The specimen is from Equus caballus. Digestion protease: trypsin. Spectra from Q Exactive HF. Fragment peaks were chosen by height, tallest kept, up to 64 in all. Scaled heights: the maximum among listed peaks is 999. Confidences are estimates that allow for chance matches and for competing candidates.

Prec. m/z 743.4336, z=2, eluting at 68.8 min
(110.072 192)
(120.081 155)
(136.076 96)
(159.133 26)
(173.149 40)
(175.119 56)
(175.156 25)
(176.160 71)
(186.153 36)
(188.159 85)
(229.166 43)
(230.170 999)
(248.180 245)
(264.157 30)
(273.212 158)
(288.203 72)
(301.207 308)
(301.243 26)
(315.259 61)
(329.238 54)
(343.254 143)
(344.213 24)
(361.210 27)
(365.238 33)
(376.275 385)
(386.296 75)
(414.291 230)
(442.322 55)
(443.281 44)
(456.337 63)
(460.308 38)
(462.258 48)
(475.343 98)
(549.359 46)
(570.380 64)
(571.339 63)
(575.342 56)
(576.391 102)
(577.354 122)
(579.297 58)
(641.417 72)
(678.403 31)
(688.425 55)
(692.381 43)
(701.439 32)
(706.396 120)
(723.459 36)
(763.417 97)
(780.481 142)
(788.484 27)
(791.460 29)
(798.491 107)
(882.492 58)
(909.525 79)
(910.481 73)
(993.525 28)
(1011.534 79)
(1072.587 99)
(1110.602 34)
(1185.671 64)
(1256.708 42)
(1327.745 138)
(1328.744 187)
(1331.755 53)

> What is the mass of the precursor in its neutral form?
Mass (neutral) 1484.853 Da, computed as (m/z − 1.00728) × 2.

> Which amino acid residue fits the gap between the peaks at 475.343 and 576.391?
The spacing comes out at 101.048. That corresponds to threonine (T), residue mass 101.048.

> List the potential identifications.
[TMT6plex]-ALYEGFTVK[TMT6plex]
Match probability: 99%

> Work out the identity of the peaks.
immonium F 120.081
immonium Y 136.076
intact tag 230.170
a1 273.212
b1 301.207
y1 376.275
a2 386.296
b2 414.291
y2 475.343
a3 549.359
y3 576.391
b3 577.354
a4 678.403
b4 706.396
y4 723.459
b5 763.417
y5 780.481
a6 882.492
y6 909.525
b6 910.481
b7-18 993.525
b7 1011.534
y7 1072.587
b8 1110.602
y8 1185.671

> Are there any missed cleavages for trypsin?
None.

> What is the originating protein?
Fibrinogen beta chain (FGB, F6PH38), residues 358 to 366.

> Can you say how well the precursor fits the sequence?
Calculated m/z: 743.4395; error: -7.9 ppm.